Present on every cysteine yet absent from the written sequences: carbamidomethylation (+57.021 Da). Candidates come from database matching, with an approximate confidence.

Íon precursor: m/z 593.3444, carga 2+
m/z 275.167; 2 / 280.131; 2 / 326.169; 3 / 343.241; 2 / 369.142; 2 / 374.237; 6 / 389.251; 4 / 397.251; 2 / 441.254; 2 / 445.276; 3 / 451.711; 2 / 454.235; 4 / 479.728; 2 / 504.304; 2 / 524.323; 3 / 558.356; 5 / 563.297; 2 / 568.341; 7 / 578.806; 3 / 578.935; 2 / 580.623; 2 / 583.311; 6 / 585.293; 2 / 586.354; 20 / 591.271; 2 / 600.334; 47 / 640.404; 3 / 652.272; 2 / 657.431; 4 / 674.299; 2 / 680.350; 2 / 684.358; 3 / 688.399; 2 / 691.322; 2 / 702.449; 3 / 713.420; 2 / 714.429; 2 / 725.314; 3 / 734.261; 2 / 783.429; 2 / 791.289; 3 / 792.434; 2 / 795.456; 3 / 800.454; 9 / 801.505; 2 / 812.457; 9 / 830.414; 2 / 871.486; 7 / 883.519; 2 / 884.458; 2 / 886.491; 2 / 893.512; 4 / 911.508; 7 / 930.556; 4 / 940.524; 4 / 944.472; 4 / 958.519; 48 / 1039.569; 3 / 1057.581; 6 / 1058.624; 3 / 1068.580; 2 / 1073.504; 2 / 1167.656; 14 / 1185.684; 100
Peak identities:
* 275.167 = y2 +QK
* 374.237 = y3 +V
* 600.334 = y5 +PE
* 713.420 = y6 +I
* 800.454 = y7 +S
* 871.486 = y8 +A
* 958.519 = y9 +S
* 1057.581 = y10 +V
* 586.354 = b6
* 812.457 = b8 +PE
* 911.508 = b9 +V
* 1039.569 = b10 +Q
* 583.311 = y5-NH3
* 783.429 = y7-NH3
* 940.524 = y9-H2O
* 568.341 = b6-H2O
* 893.512 = b9-H2O
* 558.356 = a6
* 883.519 = a9
* 1185.684 = parent
* 326.169 = internal-PEV
Leading candidate: KVSASIPEVQK
Reliability: 99%
Modifications: none
Elemental formula: C52H92N14O17
Error: -1.9 ppm
Matched intensity: 71%
Bond coverage: 9 of 10
Precursor neutral mass: 1184.674 Da

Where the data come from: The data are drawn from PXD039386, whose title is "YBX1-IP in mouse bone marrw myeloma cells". Sample source (organism): Mus musculus. Conditions of this sample: material: bone marrow myeloma cells; treatment: immunoprecipitation with anti-YBX1 antibody; extract: YBX1 immunoprecipitate, in-gel trypsin digest. The protease used was trypsin. Note that the data were acquired on Q Exactive HF with CID fragmentation.